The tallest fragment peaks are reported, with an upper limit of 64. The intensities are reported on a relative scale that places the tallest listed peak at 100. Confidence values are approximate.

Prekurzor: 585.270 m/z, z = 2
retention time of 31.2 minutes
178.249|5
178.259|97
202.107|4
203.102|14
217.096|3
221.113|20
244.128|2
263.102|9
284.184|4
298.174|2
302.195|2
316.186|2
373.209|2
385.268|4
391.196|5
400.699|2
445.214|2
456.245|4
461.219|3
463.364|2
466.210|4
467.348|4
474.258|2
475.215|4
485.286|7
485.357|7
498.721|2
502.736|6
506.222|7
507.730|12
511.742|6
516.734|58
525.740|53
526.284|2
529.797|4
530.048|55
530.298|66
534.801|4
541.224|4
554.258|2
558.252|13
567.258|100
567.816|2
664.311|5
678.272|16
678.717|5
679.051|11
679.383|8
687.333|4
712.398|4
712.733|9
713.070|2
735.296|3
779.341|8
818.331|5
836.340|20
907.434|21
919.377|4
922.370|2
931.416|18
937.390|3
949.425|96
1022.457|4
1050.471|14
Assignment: FDKDGDGTITT (confidence 99%)
Modifications: none | Molecular formula: C49H76N12O21 | Theoretical neutral mass: 1168.5248 Da | Protein: Calmodulin-1 (CALM1, P0DP23) | Organism: Homo sapiens | Precursor neutral mass: 1168.525 Da
Ion assignments:
mz,ion
221.113,y2 +TT
664.311,y7
779.341,y8 +D
907.434,y9 +K
1022.457,y10 +D
263.102,b2 +FD
391.196,b3 +K
506.222,b4 +D
678.272,b6 +GD
735.296,b7 +G
836.340,b8 +T
949.425,b9 +I
475.215,b9(2+)
1050.471,b10 +T
525.740,b10(2+)
203.102,y2-18
316.186,y3-18
474.258,y5-18
445.214,y9-18(2+)
818.331,b8-18
931.416,b9-18
466.210,b9-18(2+)
516.734,b10-18(2+)
244.128,DK internal
373.209,GTIT internal

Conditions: Sample organism: Homo sapiens. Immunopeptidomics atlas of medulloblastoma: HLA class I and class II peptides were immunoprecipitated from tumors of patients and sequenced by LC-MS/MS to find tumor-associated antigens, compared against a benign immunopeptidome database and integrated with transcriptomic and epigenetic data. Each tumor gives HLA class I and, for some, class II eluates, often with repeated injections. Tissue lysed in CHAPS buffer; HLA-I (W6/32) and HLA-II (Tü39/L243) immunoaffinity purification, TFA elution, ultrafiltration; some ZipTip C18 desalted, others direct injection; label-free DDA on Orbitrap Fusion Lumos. Note that the peptides were measured with no protease digestion. Precursors were fragmented using CID; instrument: Orbitrap Fusion Lumos.